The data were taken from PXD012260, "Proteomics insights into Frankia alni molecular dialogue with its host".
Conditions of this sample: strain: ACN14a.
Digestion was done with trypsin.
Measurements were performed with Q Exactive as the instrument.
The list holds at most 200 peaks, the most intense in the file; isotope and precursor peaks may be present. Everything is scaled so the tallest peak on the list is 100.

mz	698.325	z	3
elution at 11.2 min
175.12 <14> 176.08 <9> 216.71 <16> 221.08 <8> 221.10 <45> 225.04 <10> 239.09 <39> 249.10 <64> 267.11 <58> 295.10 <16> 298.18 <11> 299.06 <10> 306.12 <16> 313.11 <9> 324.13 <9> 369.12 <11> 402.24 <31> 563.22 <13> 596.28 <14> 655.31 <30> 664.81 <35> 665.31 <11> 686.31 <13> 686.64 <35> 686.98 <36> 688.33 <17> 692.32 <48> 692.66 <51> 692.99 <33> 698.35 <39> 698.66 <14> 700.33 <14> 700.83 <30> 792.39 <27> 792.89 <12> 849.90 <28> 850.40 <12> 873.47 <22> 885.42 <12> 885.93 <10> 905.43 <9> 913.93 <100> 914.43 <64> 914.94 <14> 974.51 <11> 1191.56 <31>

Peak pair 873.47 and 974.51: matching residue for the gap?
Taking the difference yields 101.04, in agreement with threonine (T), residue mass 101.05.

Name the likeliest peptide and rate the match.
EHGADAIAHGC[Carbamidomethyl]TGKGNDQVR, 0.99

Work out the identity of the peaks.
* 913.93 = y18++
* 249.10 = b2-H2O
* 914.43 = y18++ iso1
* 267.11 = b2
* 692.66 = precursor-H2O+++ iso1
* 692.32 = precursor-H2O+++
* 664.81 = y12++
* 692.99 = precursor-H2O+++ iso2
* 1191.56 = y11
* 402.24 = y3
* 655.31 = y19+++
* 849.90 = y16++
* 792.39 = y15++
* 873.47 = y8
* 688.33 = y6
* 306.12 = b3-H2O
* 596.28 = y11++
* 175.12 = y1
* 700.33 = y13++
* 914.94 = y18++ iso2
* 563.22 = b6-H2O
* 792.89 = y15++ iso1
* 885.42 = y17++
* 850.40 = y16++ iso1
* 665.31 = y12++ iso1
* 974.51 = y9
* 885.93 = y17++ iso1
* 905.43 = y18-NH3++
* 324.13 = b3